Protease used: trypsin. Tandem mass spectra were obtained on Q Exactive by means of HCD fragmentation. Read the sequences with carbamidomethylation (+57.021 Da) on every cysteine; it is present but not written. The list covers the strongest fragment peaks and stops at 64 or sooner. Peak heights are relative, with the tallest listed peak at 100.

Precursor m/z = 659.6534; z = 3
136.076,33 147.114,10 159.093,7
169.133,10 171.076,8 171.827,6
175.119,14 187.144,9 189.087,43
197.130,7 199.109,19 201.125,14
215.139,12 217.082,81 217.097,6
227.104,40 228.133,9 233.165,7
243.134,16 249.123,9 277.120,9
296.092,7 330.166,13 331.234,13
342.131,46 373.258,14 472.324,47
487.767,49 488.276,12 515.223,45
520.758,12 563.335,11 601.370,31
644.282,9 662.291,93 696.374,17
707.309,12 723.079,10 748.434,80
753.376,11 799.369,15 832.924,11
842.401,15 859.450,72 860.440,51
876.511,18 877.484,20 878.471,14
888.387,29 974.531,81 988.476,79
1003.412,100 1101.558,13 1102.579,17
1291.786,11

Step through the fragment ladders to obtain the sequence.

The precursor m/z of 659.6534 at charge 3+ translates to a neutral mass of 1975.938 Da.

From a start of water plus a proton (19.018), the y ions read from the C-terminal end:
y1 175.119: +156.101 = R
y3 373.258: +198.139 = possibly V + V
y4 472.324: +99.066 = V
y5 601.370: +129.046 = E
y6 748.434: +147.064 = F
y7 877.484: +129.050 = E
y8 974.531: +97.047 = P
From: last y ion; to: whole peptide (MH+); difference: 1002.41 = a gap (residues unknown)

For the b series, read from the N-terminus and start from a proton (1.007):
b? 515.223: +514.216 = a gap (residues unknown)
b? 662.291: +147.068 = F
b? 888.387: +226.096 = perhaps E + P (order unknown)
b? 1003.412: +115.025 = D

Putting the steps together: <514.216>F<226.096>DPEFEV<198.139>R. This is not a full sequence.

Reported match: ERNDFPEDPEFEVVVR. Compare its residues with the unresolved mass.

ERND accounts for the 514.216 gap (calc. 514.214).
PE accounts for the 226.096 gap (calc. 226.095).
VV accounts for the 198.139 gap (calc. 198.137).
The whole peptide comes to 1975.928 Da, against 1975.938 measured.

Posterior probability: 0.99
Matched peaks:
y1 175.119
internal-PE-CO 199.109
internal-PE 227.104
internal-EF-CO 249.123
internal-EF 277.120
internal-PED 342.131
y3 373.258
y4 472.324
y8^2 487.767
b4 515.223
y5 601.370
b5-H2O 644.282
b5 662.291
y6 748.434
y7 877.484
b7 888.387
y8 974.531
b8 1003.412